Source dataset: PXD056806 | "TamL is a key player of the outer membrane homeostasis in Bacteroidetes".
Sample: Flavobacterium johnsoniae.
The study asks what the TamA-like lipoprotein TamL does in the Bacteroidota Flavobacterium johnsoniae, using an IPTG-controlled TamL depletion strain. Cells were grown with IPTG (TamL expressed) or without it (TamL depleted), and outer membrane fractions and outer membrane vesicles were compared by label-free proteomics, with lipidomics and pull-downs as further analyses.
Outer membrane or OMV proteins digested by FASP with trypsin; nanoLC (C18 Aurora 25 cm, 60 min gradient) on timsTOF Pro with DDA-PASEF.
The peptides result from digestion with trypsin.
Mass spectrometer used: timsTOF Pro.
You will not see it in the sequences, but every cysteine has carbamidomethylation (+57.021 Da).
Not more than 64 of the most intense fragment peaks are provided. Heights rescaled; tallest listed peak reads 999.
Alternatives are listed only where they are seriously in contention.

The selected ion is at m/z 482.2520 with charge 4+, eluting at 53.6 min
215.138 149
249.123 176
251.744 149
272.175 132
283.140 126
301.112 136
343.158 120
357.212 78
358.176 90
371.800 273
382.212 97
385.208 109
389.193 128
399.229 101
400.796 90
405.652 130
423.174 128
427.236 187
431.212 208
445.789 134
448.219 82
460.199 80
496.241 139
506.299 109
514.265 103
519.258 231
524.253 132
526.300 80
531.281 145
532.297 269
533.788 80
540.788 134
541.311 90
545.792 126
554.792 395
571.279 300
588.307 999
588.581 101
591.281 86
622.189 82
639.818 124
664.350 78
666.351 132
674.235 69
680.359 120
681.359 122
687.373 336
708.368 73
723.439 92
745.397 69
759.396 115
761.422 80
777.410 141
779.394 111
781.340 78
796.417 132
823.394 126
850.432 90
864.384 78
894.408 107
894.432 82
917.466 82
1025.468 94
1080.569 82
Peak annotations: 531.281 (y4), 588.307 (y5), 687.373 (y6), 571.279 (y15(3+)), 215.138 (b2), 666.351 (b6), 519.258 (b9(2+)), 554.792 (b10(2+)), 399.229 (y3-H2O), 514.265 (y4-NH3), 389.193 (b7-H2O(2+)), 301.112 (internal-GNE)
Sequences that fit:
- TLGEKHEIEAMVGNELR (90%)
Molecular formula: C81H136N24O28S
Theoretical neutral mass: 1924.9677 Da
Bond coverage: 7 of 16
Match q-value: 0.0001
Protein: TonB-linked outer membrane protein, SusC/RagA family (SAMN05444388_102201, A0A1M5IPM4)
Species: Flavobacterium johnsoniae